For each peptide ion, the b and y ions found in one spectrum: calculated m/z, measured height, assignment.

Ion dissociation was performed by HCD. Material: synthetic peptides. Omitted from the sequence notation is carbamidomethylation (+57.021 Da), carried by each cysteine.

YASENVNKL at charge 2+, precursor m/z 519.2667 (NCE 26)
132.102 4 y(1)
235.108 58 b(2)
260.197 8 y(2)
322.140 6 b(3)
374.240 14 y(3)
402.217 5 y(7)²⁺
451.182 2 b(4)
453.719 3 b(8)²⁺
473.308 5 y(4)
565.225 2 b(5)
587.351 15 y(5)
664.294 5 b(6)
716.394 9 y(6)
778.337 4 b(7)
803.426 100 y(7)
874.463 29 y(8)
906.432 3 b(8)

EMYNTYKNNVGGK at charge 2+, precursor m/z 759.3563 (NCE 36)
147.113 29 y(1)
204.134 43 y(2)
261.090 88 b(2)
261.156 100 y(3)
360.224 20 y(4)
474.267 23 y(5)
547.783 26 y(10)²⁺
588.310 69 y(6)
716.405 42 y(7)
879.468 35 y(8)
980.516 42 y(9)
1094.559 26 y(10)
1257.622 21 y(11)

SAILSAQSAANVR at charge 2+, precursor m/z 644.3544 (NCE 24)
159.076 6 b(2)
175.119 6 y(1)
272.160 73 b(3)
274.187 5 y(2)
373.201 2 y(7)²⁺
385.245 20 b(4)
388.230 8 y(3)
408.720 2 y(8)²⁺
452.236 2 y(9)²⁺
459.267 14 y(4)
472.277 12 b(5)
508.778 21 y(10)²⁺
530.305 17 y(5)
543.314 6 b(6)
565.320 16 y(11)²⁺
617.337 34 y(6)
671.372 4 b(7)
745.395 45 y(7)
758.404 4 b(8)
816.432 43 y(8)
900.479 2 b(10)
903.464 100 y(9)
1016.548 41 y(10)
1113.590 3 b(12)
1129.632 2 y(11)

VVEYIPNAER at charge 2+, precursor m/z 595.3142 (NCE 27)
175.119 3 y(1)
199.144 27 b(2)
293.651 7 y(5)²⁺
328.187 19 b(3)
350.193 1 y(6)²⁺
489.242 2 y(4)
491.250 13 b(4)
586.294 100 y(5)
604.334 3 b(5)
699.378 21 y(6)
862.442 34 y(7)
991.484 65 y(8)
1090.553 3 y(9)

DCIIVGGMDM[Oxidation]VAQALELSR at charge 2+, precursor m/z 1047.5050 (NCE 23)
175.119 11 y(1)
262.151 28 y(2)
276.065 19 b(2)
375.235 30 y(3)
389.149 73 b(3)
502.233 100 b(4)
504.278 41 y(4)
601.301 73 b(5)
617.362 19 y(5)
658.323 24 b(6)
688.399 28 y(6)
715.344 11 b(7)
747.358 4 y(14)²⁺
796.892 28 y(15)²⁺
816.457 26 y(7)
846.385 16 b(8)
853.434 29 y(16)²⁺
887.495 33 y(8)
909.976 10 y(17)²⁺
961.412 5 b(9)
986.563 9 y(9)
1108.447 5 b(10)
1133.598 8 y(10)
1207.516 15 b(11)
1248.625 23 y(11)
1278.553 10 b(12)
1379.666 9 y(12)
1406.611 8 b(13)
1436.687 26 y(13)
1477.648 8 b(14)
1493.709 87 y(14)
1590.732 8 b(15)
1592.777 28 y(15)
1705.861 4 y(16)
1719.775 3 b(16)
1832.859 2 b(17)

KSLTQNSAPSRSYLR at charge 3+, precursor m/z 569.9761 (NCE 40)
175.119 49 y(1)
216.134 5 b(2)
288.203 3 y(2)
329.218 3 b(3)
439.746 8 y(7)²⁺
475.264 7 y(8)²⁺
518.780 11 y(9)²⁺
538.298 10 y(4)
575.802 16 y(10)²⁺
639.831 26 y(11)²⁺
690.355 50 y(12)²⁺
746.897 45 y(13)²⁺
790.413 100 y(14)²⁺
878.484 4 y(7)

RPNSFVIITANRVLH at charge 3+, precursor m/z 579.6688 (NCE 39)
156.077 92 y(1)
254.161 4 b(2)
269.161 12 y(2)
301.656 5 b(5)²⁺
351.190 4 b(6)²⁺
355.209 2 y(6)²⁺
368.204 3 b(3)
405.733 6 y(7)²⁺
407.732 2 b(7)²⁺
455.236 31 b(4)
462.275 3 y(8)²⁺
514.798 1 b(9)²⁺
524.330 3 y(4)
602.305 64 b(5)
638.373 14 y(5)
685.389 31 b(12)²⁺
701.373 100 b(6)
709.410 28 y(6)
734.923 7 b(13)²⁺
791.465 4 b(14)²⁺
810.458 69 y(7)
814.457 49 b(7)
923.542 32 y(8)
927.541 5 b(8)
1028.589 2 b(9)
1036.626 10 y(9)
1135.695 1 y(10)
1213.669 2 b(11)

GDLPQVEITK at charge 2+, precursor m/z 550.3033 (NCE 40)
147.113 37 y(1)
173.056 22 b(2)
248.160 68 y(2)
286.140 7 b(3)
361.245 33 y(3)
407.737 92 y(7)²⁺
490.287 38 y(4)
589.356 75 y(5)
717.414 51 y(6)
814.467 100 y(7)
927.551 1 y(8)

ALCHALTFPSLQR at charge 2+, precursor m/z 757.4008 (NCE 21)
553.255 50 b(5)
600.346 50 y(5)
665.340 100 y(11)²⁺
848.462 50 y(7)
961.547 50 y(8)

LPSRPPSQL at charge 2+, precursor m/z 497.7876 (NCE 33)
132.102 12 y(1)
211.144 9 b(2)
260.160 4 y(2)
276.169 2 b(5)²⁺
347.193 1 y(3)
432.240 12 b(8)²⁺
441.246 100 y(8)²⁺
444.245 2 y(4)
454.277 8 b(4)
541.298 23 y(5)
697.399 11 y(6)
735.415 7 b(7)
784.431 90 y(7)
863.473 13 b(8)
881.484 98 y(8)

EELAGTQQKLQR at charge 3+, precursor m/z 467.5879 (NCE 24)
175.119 2 y(1)
259.092 8 b(2)
303.178 2 y(2)
372.177 1 b(3)
400.741 2 y(6)²⁺
416.262 3 y(3)
451.264 9 y(7)²⁺
479.775 98 y(8)²⁺
515.294 100 y(9)²⁺
544.357 2 y(4)
571.836 47 y(10)²⁺
636.357 3 y(11)²⁺
672.415 3 y(5)
800.474 1 y(6)

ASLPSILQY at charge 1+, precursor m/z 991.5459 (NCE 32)
159.076 1 b(2)
182.081 2 y(1)
272.160 15 b(3)
310.140 34 y(2)
369.213 29 b(4)
423.224 24 y(3)
456.245 30 b(5)
536.308 5 y(4)
569.329 46 b(6)
623.340 1 y(5)
682.413 14 b(7)
720.393 100 y(6)
810.472 4 b(8)
833.477 12 y(7)

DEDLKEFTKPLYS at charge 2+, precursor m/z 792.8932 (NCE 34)
106.050 1 y(1)
245.077 32 b(2)
269.113 24 y(2)
360.104 100 b(3)
382.197 2 y(3)
473.188 14 b(4)
479.250 33 y(4)
556.803 7 y(9)²⁺
601.283 3 b(5)
602.298 6 b(10)²⁺
607.345 8 y(5)
613.345 4 y(10)²⁺
658.840 2 b(11)²⁺
670.858 3 y(11)²⁺
708.393 4 y(6)
730.325 18 b(6)
735.380 2 y(12)²⁺
740.372 2 b(12)²⁺
855.461 6 y(7)
877.394 8 b(7)
978.441 6 b(8)
984.504 8 y(8)
1106.536 5 b(9)
1112.599 6 y(9)